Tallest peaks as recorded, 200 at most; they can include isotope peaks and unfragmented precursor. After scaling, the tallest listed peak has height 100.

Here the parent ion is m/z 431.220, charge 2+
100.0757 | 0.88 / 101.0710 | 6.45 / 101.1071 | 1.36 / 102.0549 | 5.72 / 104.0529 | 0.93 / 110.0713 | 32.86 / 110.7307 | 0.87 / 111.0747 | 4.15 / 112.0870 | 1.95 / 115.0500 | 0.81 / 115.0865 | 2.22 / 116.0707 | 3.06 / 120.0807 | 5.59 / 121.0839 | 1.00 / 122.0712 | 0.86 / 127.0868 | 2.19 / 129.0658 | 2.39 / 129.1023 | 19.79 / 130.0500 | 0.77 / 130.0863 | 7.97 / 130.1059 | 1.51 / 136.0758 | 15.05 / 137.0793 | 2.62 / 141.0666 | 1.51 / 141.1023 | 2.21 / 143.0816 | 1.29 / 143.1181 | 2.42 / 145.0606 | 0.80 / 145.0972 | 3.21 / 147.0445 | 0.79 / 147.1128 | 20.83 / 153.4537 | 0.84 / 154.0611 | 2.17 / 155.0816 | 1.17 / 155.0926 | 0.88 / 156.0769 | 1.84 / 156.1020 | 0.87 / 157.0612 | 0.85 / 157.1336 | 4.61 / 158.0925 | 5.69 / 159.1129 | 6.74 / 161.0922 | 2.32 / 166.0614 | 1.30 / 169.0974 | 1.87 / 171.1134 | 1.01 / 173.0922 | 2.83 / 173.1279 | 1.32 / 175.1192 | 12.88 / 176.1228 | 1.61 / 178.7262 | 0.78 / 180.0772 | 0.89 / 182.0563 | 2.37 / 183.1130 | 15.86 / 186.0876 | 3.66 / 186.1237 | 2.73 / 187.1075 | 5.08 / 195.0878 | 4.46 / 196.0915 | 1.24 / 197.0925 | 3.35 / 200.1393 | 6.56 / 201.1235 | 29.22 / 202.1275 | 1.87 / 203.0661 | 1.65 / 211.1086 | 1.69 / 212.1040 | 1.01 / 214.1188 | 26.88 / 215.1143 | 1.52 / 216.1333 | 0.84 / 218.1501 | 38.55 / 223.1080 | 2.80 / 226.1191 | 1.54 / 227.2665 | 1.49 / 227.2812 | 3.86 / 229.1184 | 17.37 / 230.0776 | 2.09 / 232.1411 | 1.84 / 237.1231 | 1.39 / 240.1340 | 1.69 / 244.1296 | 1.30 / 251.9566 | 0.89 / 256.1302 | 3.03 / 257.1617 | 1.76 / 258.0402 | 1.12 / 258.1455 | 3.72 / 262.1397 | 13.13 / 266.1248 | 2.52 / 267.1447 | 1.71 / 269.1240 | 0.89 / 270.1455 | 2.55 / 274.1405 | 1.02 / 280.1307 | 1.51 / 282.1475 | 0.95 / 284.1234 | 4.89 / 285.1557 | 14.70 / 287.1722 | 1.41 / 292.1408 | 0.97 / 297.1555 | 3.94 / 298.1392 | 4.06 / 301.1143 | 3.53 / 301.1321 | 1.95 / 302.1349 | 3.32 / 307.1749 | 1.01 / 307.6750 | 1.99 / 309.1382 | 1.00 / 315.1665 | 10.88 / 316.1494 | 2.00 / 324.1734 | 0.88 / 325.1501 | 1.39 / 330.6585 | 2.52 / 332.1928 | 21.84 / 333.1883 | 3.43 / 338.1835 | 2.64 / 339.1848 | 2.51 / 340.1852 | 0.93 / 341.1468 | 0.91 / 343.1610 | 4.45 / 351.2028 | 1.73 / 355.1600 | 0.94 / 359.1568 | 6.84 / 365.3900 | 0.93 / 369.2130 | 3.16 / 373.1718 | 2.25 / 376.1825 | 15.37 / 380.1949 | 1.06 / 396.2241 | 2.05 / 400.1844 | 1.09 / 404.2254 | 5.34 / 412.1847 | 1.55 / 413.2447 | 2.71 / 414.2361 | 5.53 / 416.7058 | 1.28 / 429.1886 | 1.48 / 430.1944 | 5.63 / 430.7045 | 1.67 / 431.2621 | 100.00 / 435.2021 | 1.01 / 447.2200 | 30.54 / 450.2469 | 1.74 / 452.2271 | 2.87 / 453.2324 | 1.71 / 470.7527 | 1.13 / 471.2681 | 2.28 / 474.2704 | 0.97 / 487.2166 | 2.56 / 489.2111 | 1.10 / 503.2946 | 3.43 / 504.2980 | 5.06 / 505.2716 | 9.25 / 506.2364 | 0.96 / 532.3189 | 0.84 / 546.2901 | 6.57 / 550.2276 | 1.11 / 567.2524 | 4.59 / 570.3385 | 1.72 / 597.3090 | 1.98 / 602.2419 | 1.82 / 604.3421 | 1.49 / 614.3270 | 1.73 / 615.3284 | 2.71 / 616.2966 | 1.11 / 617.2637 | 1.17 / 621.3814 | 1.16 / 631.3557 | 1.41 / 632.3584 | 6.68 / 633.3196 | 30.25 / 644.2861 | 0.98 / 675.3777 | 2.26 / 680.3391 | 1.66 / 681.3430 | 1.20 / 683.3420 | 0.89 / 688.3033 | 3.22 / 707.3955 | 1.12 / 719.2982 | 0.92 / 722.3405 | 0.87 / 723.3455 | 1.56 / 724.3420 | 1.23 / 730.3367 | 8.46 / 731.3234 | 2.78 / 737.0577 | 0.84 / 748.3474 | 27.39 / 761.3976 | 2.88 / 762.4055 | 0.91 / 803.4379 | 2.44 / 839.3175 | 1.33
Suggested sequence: LDSVANDK
Estimated probability: 99%
Modified residues: none | Molecular formula: C35H60N10O15 | Monoisotopic mass: 860.4240 Da | Share of listed intensity explained: 33% | Order not shown by the fragments: none
Peak labels: imm(K) (101.11) | y1-H2O (129.10) | y1-NH3 (130.09) | y1-H2O+i (130.11) | y1 (147.11) | a2 (201.12) | a2+i (202.13) | b2-H2O (211.11) | b2 (229.12) | internal SVA-H2O (240.13) | y2-H2O (244.13) | internal SVA (258.15) | y2 (262.14) | internal DSV-H2O (284.12) | internal VAN (285.16) | b3-H2O (298.14) | internal AND (301.11) | internal DSV (302.13) | b3 (316.15) | y3-NH3 (359.16) | internal DSVA (373.17) | y3 (376.18) | internal VAND (400.18) | y4 (447.22) | y5 (546.29) | y6-NH3 (616.30) | y6 (633.32) | y7-H2O (730.34) | y7-NH3 (731.32) | y7 (748.35)

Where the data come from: enzyme=trypsin. Note that fragmentation was by HCD.